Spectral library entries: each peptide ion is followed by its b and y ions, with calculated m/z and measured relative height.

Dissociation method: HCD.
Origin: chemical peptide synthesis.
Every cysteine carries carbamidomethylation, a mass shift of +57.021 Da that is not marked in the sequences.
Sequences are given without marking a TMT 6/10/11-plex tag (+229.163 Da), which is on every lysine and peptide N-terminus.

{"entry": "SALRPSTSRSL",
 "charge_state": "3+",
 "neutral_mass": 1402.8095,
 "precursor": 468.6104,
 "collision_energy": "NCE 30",
 "peaks": [[132.102, 67, "y1"], [219.134, 100, "y2"], [329.216, 999, "b4++"], [374.203, 266, "y7++"], [388.239, 333, "b2"], [421.258, 33, "b6++"], [462.267, 100, "y4"], [471.782, 100, "b7++"], [501.323, 266, "b3"], [508.796, 33, "y9++"], [515.298, 133, "b8++"], [544.315, 33, "y10++"], [563.315, 100, "y5"], [650.347, 133, "y6"], [747.400, 733, "y7"]]}

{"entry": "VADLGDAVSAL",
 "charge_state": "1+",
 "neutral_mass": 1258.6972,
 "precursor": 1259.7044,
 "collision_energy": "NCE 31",
 "peaks": [[329.239, 200, "b1"], [400.276, 200, "b2"], [515.303, 859, "b3"], [628.387, 300, "b4"], [685.408, 140, "b5"], [800.435, 999, "b6"], [871.472, 579, "b7"], [970.541, 529, "b8"], [1057.573, 230, "b9"], [1128.610, 150, "b10"]]}

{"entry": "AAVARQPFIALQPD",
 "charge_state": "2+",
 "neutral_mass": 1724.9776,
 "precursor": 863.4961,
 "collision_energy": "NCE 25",
 "peaks": [[231.098, 999, "y2"], [359.156, 166, "y3"], [684.422, 166, "b11++"], [748.451, 666, "b12++"]]}

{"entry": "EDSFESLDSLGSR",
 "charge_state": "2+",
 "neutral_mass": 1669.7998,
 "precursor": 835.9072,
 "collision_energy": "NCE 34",
 "peaks": [[175.119, 250, "y1"], [319.172, 60, "y3"], [359.213, 250, "b1"], [432.257, 60, "y4"], [474.240, 490, "b2"], [519.289, 999, "y5"], [561.272, 120, "b3"], [634.315, 70, "y6"], [708.340, 80, "b4"], [834.432, 220, "y8"], [837.383, 250, "b5"], [924.415, 130, "b6"], [963.474, 60, "y9"], [1037.499, 70, "b7"], [1110.543, 70, "y10"], [1152.526, 539, "b8"], [1197.575, 360, "y11"], [1239.558, 100, "b9"], [1312.602, 140, "y12"]]}